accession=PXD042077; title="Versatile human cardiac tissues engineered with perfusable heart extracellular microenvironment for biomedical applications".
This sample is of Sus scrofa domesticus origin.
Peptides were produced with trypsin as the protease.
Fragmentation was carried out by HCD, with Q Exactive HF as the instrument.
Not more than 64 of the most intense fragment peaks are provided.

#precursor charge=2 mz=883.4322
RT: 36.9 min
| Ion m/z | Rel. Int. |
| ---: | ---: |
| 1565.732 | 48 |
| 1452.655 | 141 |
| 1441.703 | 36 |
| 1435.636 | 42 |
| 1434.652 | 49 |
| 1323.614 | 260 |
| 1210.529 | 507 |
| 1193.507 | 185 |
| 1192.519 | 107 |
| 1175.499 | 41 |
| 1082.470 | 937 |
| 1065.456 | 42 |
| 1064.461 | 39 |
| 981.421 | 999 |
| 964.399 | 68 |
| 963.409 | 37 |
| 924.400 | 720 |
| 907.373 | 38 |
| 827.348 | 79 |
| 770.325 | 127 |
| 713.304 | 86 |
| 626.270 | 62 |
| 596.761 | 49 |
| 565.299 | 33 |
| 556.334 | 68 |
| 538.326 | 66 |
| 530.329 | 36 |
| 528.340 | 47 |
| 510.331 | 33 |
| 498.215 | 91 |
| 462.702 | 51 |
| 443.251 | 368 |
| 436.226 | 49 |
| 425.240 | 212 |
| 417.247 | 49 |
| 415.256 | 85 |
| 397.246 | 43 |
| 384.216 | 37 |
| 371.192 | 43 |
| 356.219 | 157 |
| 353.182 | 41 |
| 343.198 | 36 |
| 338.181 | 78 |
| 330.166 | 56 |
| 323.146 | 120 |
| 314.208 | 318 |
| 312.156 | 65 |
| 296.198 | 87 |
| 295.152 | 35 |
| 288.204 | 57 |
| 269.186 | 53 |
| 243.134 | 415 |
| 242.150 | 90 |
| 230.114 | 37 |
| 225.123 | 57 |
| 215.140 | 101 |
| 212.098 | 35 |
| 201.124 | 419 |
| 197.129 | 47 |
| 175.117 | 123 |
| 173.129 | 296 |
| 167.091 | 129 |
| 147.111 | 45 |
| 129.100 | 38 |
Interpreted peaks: 175.117 -> y(1) | 338.181 -> y(2) | 498.215 -> y(3) | 626.270 -> y(4) | 713.304 -> y(5) | 770.325 -> y(6) | 827.348 -> y(7) | 924.400 -> y(8) | 462.702 -> y(8)^2 | 981.421 -> y(9) | 1082.470 -> y(10) | 1210.529 -> y(11) | 1323.614 -> y(12) | 1452.655 -> y(13) | 1565.732 -> y(14) | 201.124 -> b(2) | 314.208 -> b(3) | 443.251 -> b(4) | 556.334 -> b(5) | 907.373 -> y(8)-NH3 | 963.409 -> y(9)-H2O | 964.399 -> y(9)-NH3 | 1064.461 -> y(10)-H2O | 1192.519 -> y(11)-H2O | 1193.507 -> y(11)-NH3 | 596.761 -> y(11)-H2O^2 | 1434.652 -> y(13)-H2O | 1435.636 -> y(13)-NH3 | 296.198 -> b(3)-H2O | 425.240 -> b(4)-H2O | 538.326 -> b(5)-H2O | 173.129 -> a(2) | 415.256 -> a(4) | 528.340 -> a(5) | 215.140 -> internal LE-CO | 225.123 -> internal LE-H2O | 230.114 -> internal QT | 242.150 -> internal LQ | 243.134 -> internal LE | 343.198 -> internal LQT | 353.182 -> internal ELQ-H2O | 356.219 -> internal ILE | 371.192 -> internal ELQ | 1065.456 -> y(10)-H2O+i
Plausible peptides:
1) SILELQTGPGGSQC[+57.0215]YR, 99%
Modifications: carbamidomethylation on C14 | Share of listed intensity explained: 88% | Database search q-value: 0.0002 | Observed mass: 1764.850 Da | Stretches of unproven order: S1-I2